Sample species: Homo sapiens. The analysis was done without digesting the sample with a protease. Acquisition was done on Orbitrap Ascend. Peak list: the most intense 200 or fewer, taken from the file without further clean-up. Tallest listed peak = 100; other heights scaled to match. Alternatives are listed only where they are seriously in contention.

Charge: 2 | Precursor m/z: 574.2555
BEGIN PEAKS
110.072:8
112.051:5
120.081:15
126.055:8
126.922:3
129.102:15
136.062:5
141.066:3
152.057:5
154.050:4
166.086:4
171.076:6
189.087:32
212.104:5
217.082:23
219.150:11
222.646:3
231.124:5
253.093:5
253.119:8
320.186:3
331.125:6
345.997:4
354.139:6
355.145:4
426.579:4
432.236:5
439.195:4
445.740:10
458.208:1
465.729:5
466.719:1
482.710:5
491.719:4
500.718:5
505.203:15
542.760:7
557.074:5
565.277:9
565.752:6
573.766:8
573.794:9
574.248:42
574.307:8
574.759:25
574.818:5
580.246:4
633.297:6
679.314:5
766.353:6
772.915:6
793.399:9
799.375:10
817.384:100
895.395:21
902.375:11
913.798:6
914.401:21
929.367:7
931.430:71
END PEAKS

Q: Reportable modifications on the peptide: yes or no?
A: No modifications to list.

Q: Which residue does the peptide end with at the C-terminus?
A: It is phenylalanine (F).

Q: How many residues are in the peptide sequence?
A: 10 residues long.

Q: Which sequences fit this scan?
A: SENPSKHDSF
Probability: 0.99

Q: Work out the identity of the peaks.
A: [(110.072, "imm(H)"), (120.081, "imm(F)"), (166.086, "y1+"), (189.087, "a2+"), (212.104, "int. NP"), (217.082, "b2+"), (253.093, "int. HD"), (253.119, "y2+"), (331.125, "b3+"), (439.195, "b8-H2O++"), (482.710, "b9-H2O++"), (491.719, "b9++"), (505.203, "y4+"), (565.277, "int. PSKHD"), (633.297, "y5+"), (799.375, "y7-H2O+"), (817.384, "y7+"), (895.395, "b8+"), (914.401, "y8-NH3+"), (931.430, "y8+")]